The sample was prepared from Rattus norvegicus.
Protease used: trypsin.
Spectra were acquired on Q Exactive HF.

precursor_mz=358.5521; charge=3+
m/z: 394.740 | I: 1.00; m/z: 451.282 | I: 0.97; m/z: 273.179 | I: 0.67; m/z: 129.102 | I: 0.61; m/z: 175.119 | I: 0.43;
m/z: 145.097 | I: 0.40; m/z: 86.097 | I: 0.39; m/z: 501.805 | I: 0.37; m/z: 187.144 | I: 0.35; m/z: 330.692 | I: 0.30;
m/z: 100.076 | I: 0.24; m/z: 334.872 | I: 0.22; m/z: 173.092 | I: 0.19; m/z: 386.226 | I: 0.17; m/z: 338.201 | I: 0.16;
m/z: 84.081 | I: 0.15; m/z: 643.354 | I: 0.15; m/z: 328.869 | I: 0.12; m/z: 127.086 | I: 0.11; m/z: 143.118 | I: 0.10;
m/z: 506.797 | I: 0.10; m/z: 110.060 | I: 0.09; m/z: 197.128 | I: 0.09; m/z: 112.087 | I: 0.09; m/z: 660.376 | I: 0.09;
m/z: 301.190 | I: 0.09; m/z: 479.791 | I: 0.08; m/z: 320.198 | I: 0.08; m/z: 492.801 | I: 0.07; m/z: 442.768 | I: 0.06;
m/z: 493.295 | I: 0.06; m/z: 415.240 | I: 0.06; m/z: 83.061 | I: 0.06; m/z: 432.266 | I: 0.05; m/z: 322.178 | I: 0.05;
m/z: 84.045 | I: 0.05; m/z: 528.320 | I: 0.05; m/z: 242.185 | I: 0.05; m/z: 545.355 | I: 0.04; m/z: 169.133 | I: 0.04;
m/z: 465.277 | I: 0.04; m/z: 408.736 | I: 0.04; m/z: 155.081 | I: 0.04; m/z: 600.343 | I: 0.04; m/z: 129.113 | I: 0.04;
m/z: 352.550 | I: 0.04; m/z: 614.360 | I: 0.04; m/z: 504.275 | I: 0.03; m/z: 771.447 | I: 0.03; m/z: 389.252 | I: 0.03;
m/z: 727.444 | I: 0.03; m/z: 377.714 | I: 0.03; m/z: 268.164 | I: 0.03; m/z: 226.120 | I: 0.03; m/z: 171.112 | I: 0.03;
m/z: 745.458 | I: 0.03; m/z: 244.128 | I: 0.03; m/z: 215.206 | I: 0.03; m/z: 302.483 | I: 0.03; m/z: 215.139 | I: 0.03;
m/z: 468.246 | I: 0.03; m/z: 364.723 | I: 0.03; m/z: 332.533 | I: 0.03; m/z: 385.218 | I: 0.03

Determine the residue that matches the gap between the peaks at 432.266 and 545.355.
A gap of 113.089 fits leucine or isoleucine (L/I), residue mass 113.084.

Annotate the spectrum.
175.119,y1+ +R
432.266,y3+ +TR
545.355,y4+ +I
273.179,y4++
660.376,y5+ +D
330.692,y5++
394.740,y6++ +K
451.282,y7++ +L
301.190,y7+++
501.805,y8++ +T
334.872,y8+++
173.092,b2+ +AT
415.240,y3-NH3+
528.320,y4-NH3+
643.354,y5-NH3+
322.178,y5-NH3++
771.447,y6-NH3+
386.226,y6-NH3++
442.768,y7-NH3++
492.801,y8-H2O++
493.295,y8-NH3++
155.081,b2-H2O+
268.164,b3-H2O+
145.097,a2+
352.550,precursor-H2O+++
187.144,int TL-CO
197.128,int TL-H2O
215.139,int TL
242.185,int LK
244.128,int KD
84.081,imm K-NH3
86.097,imm L/I
112.087,imm R-NH3
129.113,imm R

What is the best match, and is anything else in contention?
ATLKDITRR
How sure: firm, 99%
Other candidates: none found